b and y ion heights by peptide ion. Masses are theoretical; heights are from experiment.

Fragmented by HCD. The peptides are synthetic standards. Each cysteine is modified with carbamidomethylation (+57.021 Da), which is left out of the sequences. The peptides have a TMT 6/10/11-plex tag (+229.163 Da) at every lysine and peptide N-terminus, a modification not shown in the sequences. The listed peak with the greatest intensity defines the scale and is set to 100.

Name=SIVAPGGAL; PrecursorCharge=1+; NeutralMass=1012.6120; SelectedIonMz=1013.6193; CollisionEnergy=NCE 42
           m/z    rel_int [%]          label
        132.10              1             y1
        203.14              1             y2
        317.20            100             b1
        414.23              5             y5
        430.29             91             b2
        529.35             41             b3
        600.39              7             b4

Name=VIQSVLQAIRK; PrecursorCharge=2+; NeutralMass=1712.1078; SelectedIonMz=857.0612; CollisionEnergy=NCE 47
           m/z    rel_int [%]          label
        329.24            100             b1
        376.28             61             y1
        442.32             35             b2
        532.38              7             y2
        570.38             28             b3
        645.46              2             y3
        657.41             30             b4
        716.50              4             y4
        756.48             15             b5
        844.56              2             y5
        869.57             10             b6
        957.64              4             y6
        997.62              6             b7
       1056.71              2             y7
       1068.66              3             b8
       1143.74              6             y8
       1181.75              3             b9
       1271.80              7             y9
       1384.88              8            y10

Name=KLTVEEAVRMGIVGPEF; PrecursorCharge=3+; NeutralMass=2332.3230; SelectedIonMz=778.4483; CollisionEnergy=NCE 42
           m/z    rel_int [%]          label
        166.09             52             y1
        294.22             43           b1^2
        350.76             41           b2^2
        392.18             30             y3
        401.28             63           b3^2
        449.20             13             y4
        450.82             18           b4^2
        515.34             48           b5^2
        579.86             79           b6^2
        587.43             51             b1
        615.38            100           b7^2
        664.91             39           b8^2
        700.51             15             b2
        742.96             13           b9^2
        801.56              6             b3
        808.48              9          b10^2
        836.99             38          b11^2
        893.54             40          b12^2
        943.07             10          b13^2
        971.58             14          b14^2
       1029.67             11             b5
       1158.71              8             b6
       1229.75             12             b7
       1304.67             11            y12
       1328.82             10             b8